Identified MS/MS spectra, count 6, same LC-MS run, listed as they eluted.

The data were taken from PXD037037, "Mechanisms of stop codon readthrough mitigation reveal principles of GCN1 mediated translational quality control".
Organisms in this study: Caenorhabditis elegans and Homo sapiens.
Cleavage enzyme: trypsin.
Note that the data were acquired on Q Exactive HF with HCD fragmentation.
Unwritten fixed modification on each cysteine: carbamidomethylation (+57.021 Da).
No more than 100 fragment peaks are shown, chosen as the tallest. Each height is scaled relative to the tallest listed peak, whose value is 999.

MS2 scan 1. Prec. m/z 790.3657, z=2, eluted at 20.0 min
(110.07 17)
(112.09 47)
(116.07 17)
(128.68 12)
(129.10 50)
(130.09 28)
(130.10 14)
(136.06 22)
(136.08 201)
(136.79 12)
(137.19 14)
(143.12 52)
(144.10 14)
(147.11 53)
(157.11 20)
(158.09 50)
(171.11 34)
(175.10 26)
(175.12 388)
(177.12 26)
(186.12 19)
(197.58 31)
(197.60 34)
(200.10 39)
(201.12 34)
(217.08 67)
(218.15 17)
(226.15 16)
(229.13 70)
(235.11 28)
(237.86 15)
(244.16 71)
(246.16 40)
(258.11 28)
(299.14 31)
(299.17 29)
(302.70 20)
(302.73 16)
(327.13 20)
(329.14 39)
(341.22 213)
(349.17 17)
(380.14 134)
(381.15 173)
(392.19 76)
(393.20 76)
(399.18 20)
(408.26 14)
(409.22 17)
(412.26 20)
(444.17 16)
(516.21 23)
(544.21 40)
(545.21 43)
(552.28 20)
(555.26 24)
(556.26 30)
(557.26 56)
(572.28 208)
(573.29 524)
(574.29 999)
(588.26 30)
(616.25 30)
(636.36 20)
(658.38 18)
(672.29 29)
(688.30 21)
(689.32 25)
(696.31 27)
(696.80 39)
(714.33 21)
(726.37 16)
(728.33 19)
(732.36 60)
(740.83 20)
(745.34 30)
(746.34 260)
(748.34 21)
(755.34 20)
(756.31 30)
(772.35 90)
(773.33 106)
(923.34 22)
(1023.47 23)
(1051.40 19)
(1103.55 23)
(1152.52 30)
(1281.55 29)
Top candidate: VAQEEEEEHSAPPK - 90%
Error: +0.4 ppm
Intensity explained: 15%
Bond coverage: 10 of 13
Protein's organism: Caenorhabditis elegans
Peak labels: 110.07 -> imm. H, 129.10 -> y1-H2O, 130.09 -> y1-NH3, 143.12 -> a2, 147.11 -> y1, 171.11 -> b2, 226.15 -> y2-H2O, 244.16 -> y2, 299.17 -> b3, 341.22 -> y3, 412.26 -> y4, 557.26 -> b5, 636.36 -> y6, 696.31 -> y12-H2O 2+, 696.80 -> y12-NH3 2+, 740.83 -> y13 2+, 1023.47 -> y9, 1152.52 -> y10, 1281.55 -> y11

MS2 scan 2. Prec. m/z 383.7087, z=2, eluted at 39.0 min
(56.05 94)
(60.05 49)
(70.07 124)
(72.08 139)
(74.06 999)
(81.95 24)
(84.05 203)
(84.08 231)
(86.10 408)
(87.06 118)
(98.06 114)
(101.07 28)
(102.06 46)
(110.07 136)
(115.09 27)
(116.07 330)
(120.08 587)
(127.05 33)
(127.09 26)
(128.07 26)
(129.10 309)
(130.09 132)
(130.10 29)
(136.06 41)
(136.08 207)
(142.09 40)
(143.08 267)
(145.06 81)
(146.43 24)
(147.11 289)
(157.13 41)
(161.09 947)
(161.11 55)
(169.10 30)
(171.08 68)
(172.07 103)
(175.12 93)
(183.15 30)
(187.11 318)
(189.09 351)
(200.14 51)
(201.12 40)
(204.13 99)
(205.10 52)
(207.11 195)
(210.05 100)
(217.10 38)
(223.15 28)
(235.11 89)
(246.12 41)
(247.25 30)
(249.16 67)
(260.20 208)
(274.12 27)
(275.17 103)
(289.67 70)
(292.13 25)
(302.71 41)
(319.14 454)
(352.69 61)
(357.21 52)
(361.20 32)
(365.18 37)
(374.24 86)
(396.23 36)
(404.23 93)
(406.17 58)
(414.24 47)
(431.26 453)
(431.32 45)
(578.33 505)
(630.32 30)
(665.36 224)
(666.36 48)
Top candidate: TSFGNLK - 99%
Error: +1.0 ppm
Intensity explained: 66%
Bond coverage: 6 of 6
Protein's organism: Caenorhabditis elegans
Peak labels: 60.05 -> imm. S, 74.06 -> a1, 84.08 -> imm. K-NH3, 86.10 -> imm. L/I, 87.06 -> imm. N, 120.08 -> imm. F, 129.10 -> y1-H2O, 130.09 -> y1-NH3, 147.11 -> y1, 161.09 -> a2, 171.08 -> b2-H2O, 172.07 -> internal GN, 189.09 -> b2, 205.10 -> internal FG, 207.11 -> internal SF-CO, 217.10 -> internal SF-H2O, 235.11 -> internal SF, 260.20 -> y2, 289.67 -> y5 2+, 319.14 -> internal FGN, 357.21 -> y3-NH3, 374.24 -> y3, 406.17 -> internal SFGN, 414.24 -> y4-NH3, 431.26 -> y4, 578.33 -> y5, 665.36 -> y6

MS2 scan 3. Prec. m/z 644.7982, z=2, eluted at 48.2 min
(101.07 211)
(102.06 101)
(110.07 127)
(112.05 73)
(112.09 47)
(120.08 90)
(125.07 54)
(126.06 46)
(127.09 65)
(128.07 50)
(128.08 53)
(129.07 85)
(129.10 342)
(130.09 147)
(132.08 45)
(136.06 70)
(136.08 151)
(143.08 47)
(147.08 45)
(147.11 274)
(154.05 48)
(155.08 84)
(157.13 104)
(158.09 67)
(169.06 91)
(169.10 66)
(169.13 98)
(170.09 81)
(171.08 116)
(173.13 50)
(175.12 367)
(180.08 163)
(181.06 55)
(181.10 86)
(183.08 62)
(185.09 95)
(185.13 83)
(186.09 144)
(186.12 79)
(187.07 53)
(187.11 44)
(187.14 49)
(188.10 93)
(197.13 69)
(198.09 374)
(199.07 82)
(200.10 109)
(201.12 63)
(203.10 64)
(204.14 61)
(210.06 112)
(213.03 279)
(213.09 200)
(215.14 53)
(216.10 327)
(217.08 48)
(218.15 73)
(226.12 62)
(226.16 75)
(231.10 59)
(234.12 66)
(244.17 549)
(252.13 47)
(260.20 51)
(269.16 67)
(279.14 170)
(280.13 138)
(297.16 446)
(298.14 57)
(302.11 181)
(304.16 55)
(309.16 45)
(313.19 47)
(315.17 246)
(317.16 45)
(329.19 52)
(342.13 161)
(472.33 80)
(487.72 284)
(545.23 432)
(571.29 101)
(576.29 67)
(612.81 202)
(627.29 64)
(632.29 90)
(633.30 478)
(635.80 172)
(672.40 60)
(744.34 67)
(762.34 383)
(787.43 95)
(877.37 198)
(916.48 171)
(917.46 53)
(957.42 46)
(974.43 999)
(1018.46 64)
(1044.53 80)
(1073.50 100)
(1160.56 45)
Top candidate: QSVPDEPMTER - 99%
Error: +4.1 ppm
Intensity explained: 41%
Bond coverage: 7 of 10
Protein's organism: Caenorhabditis elegans
Peak labels: 101.07 -> a1, 102.06 -> imm. E, 112.09 -> imm. R-NH3, 158.09 -> y1-NH3, 175.12 -> y1, 188.10 -> a2, 198.09 -> b2-H2O, 199.07 -> b2-NH3, 216.10 -> b2, 297.16 -> b3-H2O, 298.14 -> b3-NH3, 304.16 -> y2, 315.17 -> b3, 317.16 -> y5 2+, 342.13 -> internal PDE, 487.72 -> y8 2+, 633.30 -> y5, 635.80 -> parent-H2O 2+, 744.34 -> y6-H2O, 762.34 -> y6, 877.37 -> y7, 974.43 -> y8, 1073.50 -> y9
Another precursor seems to contribute: M(ox)PQEDEAVVVR [z=2] - 472.33 -> y4, 672.40 -> y6, 787.43 -> y7, 1044.53 -> y9

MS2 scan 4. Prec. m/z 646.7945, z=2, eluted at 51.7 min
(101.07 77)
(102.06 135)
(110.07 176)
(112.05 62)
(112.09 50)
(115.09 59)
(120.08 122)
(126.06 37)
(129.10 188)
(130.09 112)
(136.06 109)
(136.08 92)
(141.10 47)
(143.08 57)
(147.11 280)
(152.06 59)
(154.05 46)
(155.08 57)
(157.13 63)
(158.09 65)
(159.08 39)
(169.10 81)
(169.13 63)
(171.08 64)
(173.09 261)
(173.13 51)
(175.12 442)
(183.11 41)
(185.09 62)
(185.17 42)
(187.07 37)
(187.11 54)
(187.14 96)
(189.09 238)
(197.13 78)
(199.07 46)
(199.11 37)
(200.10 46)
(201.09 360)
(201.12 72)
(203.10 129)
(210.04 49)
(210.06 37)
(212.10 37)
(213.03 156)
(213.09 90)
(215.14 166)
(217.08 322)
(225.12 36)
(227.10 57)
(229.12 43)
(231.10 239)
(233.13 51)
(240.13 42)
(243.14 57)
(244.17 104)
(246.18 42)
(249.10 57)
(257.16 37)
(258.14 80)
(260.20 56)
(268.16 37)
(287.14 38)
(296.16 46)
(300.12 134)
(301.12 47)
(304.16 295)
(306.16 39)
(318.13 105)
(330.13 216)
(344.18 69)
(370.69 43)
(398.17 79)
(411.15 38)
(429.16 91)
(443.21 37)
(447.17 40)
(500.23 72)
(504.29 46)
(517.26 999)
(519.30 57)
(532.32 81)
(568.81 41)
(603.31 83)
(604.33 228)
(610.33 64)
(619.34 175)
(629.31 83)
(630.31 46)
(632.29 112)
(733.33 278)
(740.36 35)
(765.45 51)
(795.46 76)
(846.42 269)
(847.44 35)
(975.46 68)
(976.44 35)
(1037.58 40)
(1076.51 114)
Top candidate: SETELTDPNMR - 99%
Error: +2.3 ppm
Intensity explained: 35%
Bond coverage: 8 of 10
Protein's organism: Caenorhabditis elegans
Peak labels: 102.06 -> imm. E, 112.09 -> imm. R-NH3, 158.09 -> y1-NH3, 175.12 -> y1, 189.09 -> a2, 199.07 -> b2-H2O, 217.08 -> b2, 300.12 -> b3-H2O, 306.16 -> y2, 318.13 -> b3, 344.18 -> internal TEL, 429.16 -> b4-H2O, 447.17 -> b4, 500.23 -> y4-NH3, 517.26 -> y4, 632.29 -> y5, 733.33 -> y6, 846.42 -> y7, 975.46 -> y8, 1076.51 -> y9

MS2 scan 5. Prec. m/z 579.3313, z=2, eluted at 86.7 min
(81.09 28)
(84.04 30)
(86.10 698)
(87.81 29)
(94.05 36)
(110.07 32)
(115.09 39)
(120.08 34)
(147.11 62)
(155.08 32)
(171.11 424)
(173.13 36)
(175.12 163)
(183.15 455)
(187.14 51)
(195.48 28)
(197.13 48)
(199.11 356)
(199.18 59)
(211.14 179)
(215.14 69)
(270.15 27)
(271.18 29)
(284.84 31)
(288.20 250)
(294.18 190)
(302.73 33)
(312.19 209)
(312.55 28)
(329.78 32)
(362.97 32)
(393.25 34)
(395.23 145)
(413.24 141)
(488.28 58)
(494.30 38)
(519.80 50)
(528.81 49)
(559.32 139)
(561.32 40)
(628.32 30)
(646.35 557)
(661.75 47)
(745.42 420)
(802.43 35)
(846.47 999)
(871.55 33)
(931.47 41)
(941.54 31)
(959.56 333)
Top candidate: TPITVSAAELR - 99%
Error: +2.5 ppm
Intensity explained: 87%
Bond coverage: 9 of 10
Protein's organism: Caenorhabditis elegans
Peak labels: 84.04 -> imm. E-H2O, 86.10 -> imm. L/I, 171.11 -> a2, 175.12 -> y1, 183.15 -> internal PI-CO, 187.14 -> internal IT-CO, 197.13 -> internal IT-H2O, 199.11 -> b2, 211.14 -> internal PI, 215.14 -> internal IT, 271.18 -> y2-NH3, 288.20 -> y2, 294.18 -> b3-H2O, 312.19 -> b3, 395.23 -> b4-H2O, 413.24 -> b4, 488.28 -> y4, 519.80 -> y10-H2O 2+, 528.81 -> y10 2+, 559.32 -> y5, 646.35 -> y6, 745.42 -> y7, 846.47 -> y8, 941.54 -> y9-H2O, 959.56 -> y9

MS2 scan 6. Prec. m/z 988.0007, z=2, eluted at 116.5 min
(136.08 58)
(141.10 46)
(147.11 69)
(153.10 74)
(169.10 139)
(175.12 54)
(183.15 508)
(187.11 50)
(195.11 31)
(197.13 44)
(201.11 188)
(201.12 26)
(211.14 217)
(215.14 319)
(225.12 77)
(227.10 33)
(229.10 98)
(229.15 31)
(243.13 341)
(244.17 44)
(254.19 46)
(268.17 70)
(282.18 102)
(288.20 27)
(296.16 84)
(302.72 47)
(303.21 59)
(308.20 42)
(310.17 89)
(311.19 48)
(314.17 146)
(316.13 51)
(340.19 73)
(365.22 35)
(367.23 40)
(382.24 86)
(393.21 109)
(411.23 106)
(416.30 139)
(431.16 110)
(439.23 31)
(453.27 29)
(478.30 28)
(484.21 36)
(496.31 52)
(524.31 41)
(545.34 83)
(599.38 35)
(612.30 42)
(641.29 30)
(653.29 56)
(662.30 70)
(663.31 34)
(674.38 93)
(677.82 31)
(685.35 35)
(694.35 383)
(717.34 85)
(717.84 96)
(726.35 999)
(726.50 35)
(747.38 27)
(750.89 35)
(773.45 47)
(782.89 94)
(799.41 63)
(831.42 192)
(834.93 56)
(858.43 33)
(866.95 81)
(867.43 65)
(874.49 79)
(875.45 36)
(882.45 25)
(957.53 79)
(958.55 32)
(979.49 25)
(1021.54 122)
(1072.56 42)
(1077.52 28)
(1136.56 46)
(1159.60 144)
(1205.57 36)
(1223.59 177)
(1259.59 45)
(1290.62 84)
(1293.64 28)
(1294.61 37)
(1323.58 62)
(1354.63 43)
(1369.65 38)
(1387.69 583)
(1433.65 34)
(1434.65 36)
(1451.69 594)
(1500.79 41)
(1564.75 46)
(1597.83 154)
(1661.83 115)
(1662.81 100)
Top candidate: ELAPLPMSDM(ox)TVEELRK - 99%
Error: +3.4 ppm
Intensity explained: 79%
Bond coverage: 15 of 16
Protein's organism: Caenorhabditis elegans
Peak labels: 141.10 -> internal AP-CO, 147.11 -> y1, 169.10 -> internal AP, 183.15 -> internal PL-CO, 201.11 -> internal PM-CO, 201.12 -> internal TV, 211.14 -> internal PL, 215.14 -> a2, 225.12 -> b2-H2O, 229.10 -> internal PM, 243.13 -> b2, 282.18 -> internal LAP, 296.16 -> b3-H2O, 303.21 -> y2, 314.17 -> b3, 316.13 -> internal PMS, 393.21 -> b4-H2O, 411.23 -> b4, 416.30 -> y3, 431.16 -> internal PMSD, 439.23 -> internal PLPM, 496.31 -> a5, 524.31 -> b5, 545.34 -> y4, 612.30 -> y10 2+, 641.29 -> internal PLPMSD, 674.38 -> y5, 677.82 -> y11 2+, 694.35 -> y12-CH4SO 2+, 717.34 -> y12-H2O 2+, 717.84 -> y12-NH3 2+, 726.35 -> y12 2+, 750.89 -> y13-CH4SO 2+, 773.45 -> y6, 782.89 -> y13 2+, 799.41 -> y14-CH4SO 2+, 831.42 -> y14 2+, 834.93 -> y15-CH4SO 2+, 858.43 -> y15-NH3 2+, 866.95 -> y15 2+, 874.49 -> y7, 957.53 -> y8-CH4SO, 979.49 -> parent-NH3 2+, 1021.54 -> y8, 1072.56 -> y9-CH4SO, 1136.56 -> y9, 1159.60 -> y10-CH4SO, 1205.57 -> y10-H2O, 1223.59 -> y10, 1354.63 -> y11, 1387.69 -> y12-CH4SO, 1433.65 -> y12-H2O, 1434.65 -> y12-NH3, 1451.69 -> y12, 1564.75 -> y13, 1597.83 -> y14-CH4SO, 1661.83 -> y14